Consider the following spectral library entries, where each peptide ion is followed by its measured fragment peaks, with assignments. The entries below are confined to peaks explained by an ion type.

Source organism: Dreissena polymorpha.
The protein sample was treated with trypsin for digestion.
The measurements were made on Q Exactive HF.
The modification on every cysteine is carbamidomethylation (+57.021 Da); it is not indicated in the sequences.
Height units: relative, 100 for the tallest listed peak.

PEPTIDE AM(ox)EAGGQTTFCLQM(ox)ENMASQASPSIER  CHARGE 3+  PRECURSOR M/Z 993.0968
216.098|6 internal SQ
219.080|19 b2
242.152|5 internal LQ
259.074|7 internal M(ox)E-H2O
277.085|17 internal M(ox)E
287.136|7 y2-NH3
304.161|18 y2
348.122|32 b3
355.160|7 b4-CH4SO
391.130|9 internal M(ox)EN
402.180|7 internal CLQ
419.160|7 b4
533.198|7 b6
584.303|5 y5-NH3
597.263|6 b7-CH4SO
601.330|100 y5
661.258|8 b7
688.362|77 y6
759.403|57 y7
845.352|8 b9-H2O
870.420|6 y8-NH3
887.465|26 y8
974.491|93 y9
1045.530|71 y10
1158.562|6 y11-H2O
1176.579|37 y11
1290.624|26 y12
1402.628|5 y13-NH3
1419.656|14 y13
Assignment confidence: 99%